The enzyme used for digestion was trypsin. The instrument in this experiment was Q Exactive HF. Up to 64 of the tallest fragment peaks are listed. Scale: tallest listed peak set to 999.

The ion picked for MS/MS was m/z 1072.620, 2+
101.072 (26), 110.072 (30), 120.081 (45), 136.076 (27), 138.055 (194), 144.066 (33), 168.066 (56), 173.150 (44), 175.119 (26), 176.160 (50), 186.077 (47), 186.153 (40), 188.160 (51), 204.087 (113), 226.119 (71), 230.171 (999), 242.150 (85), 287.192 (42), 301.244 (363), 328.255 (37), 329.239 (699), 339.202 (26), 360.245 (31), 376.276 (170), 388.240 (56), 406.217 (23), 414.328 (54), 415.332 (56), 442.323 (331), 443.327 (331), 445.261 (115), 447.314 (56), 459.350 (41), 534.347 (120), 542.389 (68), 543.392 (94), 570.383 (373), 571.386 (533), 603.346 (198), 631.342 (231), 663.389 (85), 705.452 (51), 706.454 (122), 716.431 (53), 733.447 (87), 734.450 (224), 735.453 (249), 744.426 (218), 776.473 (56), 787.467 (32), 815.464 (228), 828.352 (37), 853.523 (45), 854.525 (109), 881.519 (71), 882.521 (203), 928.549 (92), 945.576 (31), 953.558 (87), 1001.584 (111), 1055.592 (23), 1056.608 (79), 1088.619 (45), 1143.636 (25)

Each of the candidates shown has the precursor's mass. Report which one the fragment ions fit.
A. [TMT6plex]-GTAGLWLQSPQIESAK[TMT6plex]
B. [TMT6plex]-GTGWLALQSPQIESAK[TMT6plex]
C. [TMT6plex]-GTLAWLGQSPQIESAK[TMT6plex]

Option B, [TMT6plex]-GTGWLALQSPQIESAK[TMT6plex].

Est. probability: 0.90
Fragment annotation: 376.276 (y1); 447.314 (y2); 534.347 (y3); 663.389 (y4); 776.473 (y5); 1001.584 (y7); 1088.619 (y8); 287.192 (b1); 388.240 (b2); 445.261 (b3); 631.342 (b4); 744.426 (b5); 815.464 (b6); 928.549 (b7); 1056.608 (b8); 1143.636 (b9); 360.245 (a2); 603.346 (a4); 716.431 (a5); 787.467 (a6); 339.202 (internal PQI); 101.072 (immonium Q); 230.171 (tag ion)